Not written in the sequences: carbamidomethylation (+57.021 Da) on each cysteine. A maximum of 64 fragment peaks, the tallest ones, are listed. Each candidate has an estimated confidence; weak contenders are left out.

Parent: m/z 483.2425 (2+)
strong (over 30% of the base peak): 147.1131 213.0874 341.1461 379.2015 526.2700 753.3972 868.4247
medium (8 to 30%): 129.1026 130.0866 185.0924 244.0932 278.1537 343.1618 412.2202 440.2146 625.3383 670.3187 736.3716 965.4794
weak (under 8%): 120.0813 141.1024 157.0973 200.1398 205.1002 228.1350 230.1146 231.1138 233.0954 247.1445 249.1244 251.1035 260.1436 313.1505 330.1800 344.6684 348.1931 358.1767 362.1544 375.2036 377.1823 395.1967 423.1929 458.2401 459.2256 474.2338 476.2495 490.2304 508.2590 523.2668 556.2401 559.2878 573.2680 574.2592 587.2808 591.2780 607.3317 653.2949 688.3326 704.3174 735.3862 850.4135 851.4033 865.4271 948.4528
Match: PDQVFTMK [99%]
Elemental formula: C43H68N10O13S | Precursor mass error: +1.7 ppm | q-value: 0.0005 | Observed mass: 964.470 Da | Order taken from the database: none
Fragment assignments:
ion	m/z
F immonium	120.0813
y1-H2O	129.1026
y1-NH3	130.0866
y1	147.1131
a2	185.0924
int(QV-CO)	200.1398
int(TM-CO)	205.1002
b2	213.0874
int(QV)	228.1350
int(FT-H2O)	231.1138
int(TM)	233.0954
int(DQ)	244.0932
int(VF)	247.1445
int(FT)	249.1244
y2-H2O	260.1436
y2	278.1537
a3	313.1505
int(VFT-H2O)	330.1800
b3	341.1461
int(DQV)	343.1618
int(VFT)	348.1931
int(QVF)	375.2036
y3	379.2015
a4	412.2202
b4-NH3	423.1929
b4	440.2146
precursor-H2O^2+	474.2338
int(QVFT)	476.2495
int(DQVF)	490.2304
y4-H2O	508.2590
y4	526.2700
a5	559.2878
b5	587.2808
y5-H2O	607.3317
y5	625.3383
b6-H2O	670.3187
b6	688.3326
y6-H2O	735.3862
y6-NH3	736.3716
y6	753.3972
y7-H2O	850.4135
y7-NH3	851.4033
y7	868.4247
precursor	965.4794

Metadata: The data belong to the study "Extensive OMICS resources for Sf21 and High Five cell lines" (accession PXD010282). Species in the dataset: Spodoptera frugiperda and Trichoplusia ni. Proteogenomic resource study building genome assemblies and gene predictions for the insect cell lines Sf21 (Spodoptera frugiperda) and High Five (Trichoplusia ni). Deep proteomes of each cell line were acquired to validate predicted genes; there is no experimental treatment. Conditions of this sample: strain: High Five; material: cells; extract: tryptic peptides, high pH reversed-phase prefractionated; method: MaxQuant Andromeda peak list, HCD FTMS. The peptides come from proteins digested with trypsin. Charge deconvolution was applied to those fragments whose charge was readable.